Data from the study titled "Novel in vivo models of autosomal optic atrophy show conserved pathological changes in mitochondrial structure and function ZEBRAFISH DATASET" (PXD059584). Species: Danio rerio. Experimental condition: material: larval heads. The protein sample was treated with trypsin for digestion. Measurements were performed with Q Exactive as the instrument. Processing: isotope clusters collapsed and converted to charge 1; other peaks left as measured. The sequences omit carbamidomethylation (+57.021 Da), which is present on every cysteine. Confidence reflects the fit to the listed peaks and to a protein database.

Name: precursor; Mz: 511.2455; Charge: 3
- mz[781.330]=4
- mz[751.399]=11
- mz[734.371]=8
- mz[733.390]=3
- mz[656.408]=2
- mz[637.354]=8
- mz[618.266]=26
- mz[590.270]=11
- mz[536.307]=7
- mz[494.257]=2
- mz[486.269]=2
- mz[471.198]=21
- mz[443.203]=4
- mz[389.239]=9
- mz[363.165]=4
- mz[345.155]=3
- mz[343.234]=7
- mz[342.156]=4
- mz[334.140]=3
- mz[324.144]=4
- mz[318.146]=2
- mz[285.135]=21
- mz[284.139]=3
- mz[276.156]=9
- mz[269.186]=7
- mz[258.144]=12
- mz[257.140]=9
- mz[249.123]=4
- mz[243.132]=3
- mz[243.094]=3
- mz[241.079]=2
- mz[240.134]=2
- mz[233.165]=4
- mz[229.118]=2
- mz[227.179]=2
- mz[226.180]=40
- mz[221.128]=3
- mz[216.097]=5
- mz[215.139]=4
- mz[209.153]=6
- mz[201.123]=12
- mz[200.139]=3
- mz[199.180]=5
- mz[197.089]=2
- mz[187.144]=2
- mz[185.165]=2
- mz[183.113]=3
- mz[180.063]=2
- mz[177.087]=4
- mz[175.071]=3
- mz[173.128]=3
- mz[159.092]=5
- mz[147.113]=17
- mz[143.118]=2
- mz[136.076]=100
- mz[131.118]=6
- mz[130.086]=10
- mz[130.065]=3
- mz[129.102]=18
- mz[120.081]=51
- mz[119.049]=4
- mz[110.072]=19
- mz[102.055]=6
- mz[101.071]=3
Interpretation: HFGEFYNTFLEK
ID confidence: confident
Alternative assignments: none found
Mods: none
Formula: C74H98N16O20
Calculated mass: 1530.7143 Da
Mass error: +0.2 ppm
Share of listed intensity explained: 74%
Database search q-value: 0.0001
Protein: Rho guanine nucleotide exchange factor 1 isoform X1 (arhgef1, A0A8M9P7X5)
Location: 117-128
Taxon: Danio rerio
Neutral mass: 1530.715 Da
Stretches of unproven order: H1-F2
Annotation: 102.055 is imm E; 110.072 is imm H; 120.081 is imm F; 129.102 is y1-H2O; 130.086 is y1-NH3; 136.076 is imm Y; 147.113 is y1; 215.139 is int LE-CO; 216.097 is int NT; 221.128 is int TF-CO; 243.132 is int LE; 249.123 is int TF; 257.140 is a2; 258.144 is y2-H2O; 276.156 is y2; 285.135 is b2; 324.144 is b3-H2O; 334.140 is int FGE; 342.156 is b3; 345.155 is int NTF-H2O; 363.165 is int NTF; 389.239 is y3; 443.203 is a4; 471.198 is b4; 536.307 is y4; 590.270 is a5; 618.266 is b5; 637.354 is y5; 733.390 is y6-H2O; 734.371 is y6-NH3; 751.399 is y6; 781.330 is b6